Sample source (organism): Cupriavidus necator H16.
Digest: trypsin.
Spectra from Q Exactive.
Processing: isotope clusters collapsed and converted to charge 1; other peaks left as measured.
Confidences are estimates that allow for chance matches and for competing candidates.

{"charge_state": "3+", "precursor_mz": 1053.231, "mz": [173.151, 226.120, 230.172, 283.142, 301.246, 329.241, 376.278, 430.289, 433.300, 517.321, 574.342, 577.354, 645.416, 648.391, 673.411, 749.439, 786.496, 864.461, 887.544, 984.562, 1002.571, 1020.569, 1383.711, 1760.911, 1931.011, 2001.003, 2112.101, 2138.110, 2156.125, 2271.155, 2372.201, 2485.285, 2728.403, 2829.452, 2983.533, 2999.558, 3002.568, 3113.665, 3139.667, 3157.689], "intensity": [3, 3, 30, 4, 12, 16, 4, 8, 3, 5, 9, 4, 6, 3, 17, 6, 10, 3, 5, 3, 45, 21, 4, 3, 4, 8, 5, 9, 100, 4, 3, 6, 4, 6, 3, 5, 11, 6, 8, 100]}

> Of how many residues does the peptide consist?
The peptide has 26 residues.

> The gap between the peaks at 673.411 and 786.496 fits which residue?
The spacing comes out at 113.085. That corresponds to leucine or isoleucine (L/I), residue mass 113.084.

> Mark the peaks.
376.278 is y1 +K[TMT6plex], 433.300 is y2 +G, 577.354 is y4 +GS, 648.391 is y5 +A, 749.439 is y6 +T, 864.461 is y7 +D, 1020.569 is y8 +R, 1383.711 is y11 +TFD, 1760.911 is y14 +TLY, 1931.011 is y16 +GL, 2156.125 is y18 +PQ, 2271.155 is y19 +D, 2372.201 is y20 +T, 2485.285 is y21 +L, 2728.403 is y24 +SGV, 2829.452 is y25 +T, 329.241 is b1 +[TMT6plex]-V, 430.289 is b2 +T, 517.321 is b3 +S, 574.342 is b4 +G, 673.411 is b5 +V, 786.496 is b6 +L, 887.544 is b7 +T, 1002.571 is b8 +D, 984.562 is b8-H2O, 301.246 is a1, 645.416 is a5, 3157.689 is precursor, 226.120 is internal-PQ, 283.142 is internal-PQG, 230.172 is whole tag

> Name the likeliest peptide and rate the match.
1) [TMT6plex]-VTSGVLTDPQGLTLYTFDRDTAGSGK[TMT6plex] | confident, 99%

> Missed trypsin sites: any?
Cleavage was missed after R19, for a total of 1.

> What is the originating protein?
Lipoprotein (E6A55_17595, A0AAE5ZG54), residues 55 to 80; it is shared, with other genes numbering 1.

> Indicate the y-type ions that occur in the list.
y1, y2, y4, y5, y6, y7, y8, y11, y14, y16, y18, y19, y20, y21, y24 and y25.

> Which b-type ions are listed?
b1, b2, b3, b4, b5, b6, b7 and b8.